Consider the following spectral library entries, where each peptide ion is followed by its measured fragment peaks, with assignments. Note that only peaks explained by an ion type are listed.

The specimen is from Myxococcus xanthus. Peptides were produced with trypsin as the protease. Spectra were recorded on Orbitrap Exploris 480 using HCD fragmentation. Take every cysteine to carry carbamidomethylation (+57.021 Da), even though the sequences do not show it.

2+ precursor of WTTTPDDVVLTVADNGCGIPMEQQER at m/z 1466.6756
(917.4135,100) [y7]
(1604.6794,42) [y14]
(1917.8802,30) [y17]
(1804.8016,29) [y16]
(2016.9471,21) [y18]
(1703.7551,19) [y15]
(1533.6381,16) [y13]
(2443.1121,15) [y22]
(1418.6174,14) [y12]
(1304.5703,10) [y11]
(1087.5193,9) [y9]
(560.2796,7) [y4]
(526.2514,7) [internal PDDVV]
(472.2185,7) [b4-H2O]
(1222.0641,6) [y22 2+]
(639.3353,6) [internal PDDVVL]
(1015.4748,5) [b9]
(2116.0156,5) [y19]
(898.3934,5) [b8-H2O]
(997.4598,5) [b9-H2O]
(689.3233,5) [y5]
(1457.6766,5) [prec-H2O 2+]
(1247.5488,5) [y10]
(1310.6622,4) [b12-H2O]
(1110.5494,4) [b10-H2O]
(1997.9326,4) [b19-H2O]
(1128.5583,4) [b10]
(288.1335,4) [b2]
(432.2233,4) [y3]
(1211.5969,4) [b11-H2O]
(916.4017,4) [b8]
(2231.0417,4) [y20]
(328.1136,4) [internal PDD]
(1328.6841,3) [b12]
(1030.5006,3) [y8]
(427.1837,3) [internal PDDV]
(817.3394,3) [b7]
(304.1604,2) [y2]
(900.3859,2) [y7-NH3]
(371.1699,2) [b3-H2O]
(1514.7318,2) [b14]
(888.4047,2) [a8]
(490.2247,2) [b4]
(799.3230,2) [b7-H2O]
Confidence in the match: 0.98

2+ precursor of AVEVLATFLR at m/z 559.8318
(720.4409,100) [y6]
(948.5533,79) [y8]
(607.3566,77) [y5]
(300.1550,58) [b3]
(819.5093,48) [y7]
(536.3205,28) [y4]
(399.2244,18) [b4]
(435.2681,9) [y3]
(288.2019,6) [y2]
(371.2270,5) [a4]
(590.3279,5) [y5-NH3]
(413.2369,4) [internal EVLA]
(351.7173,4) [y6-H2O 2+]
(512.3083,4) [b5]
(518.3109,4) [y4-H2O]
(328.1892,3) [internal VEV]
(284.1960,3) [internal VLA]
Confidence in the match: 0.99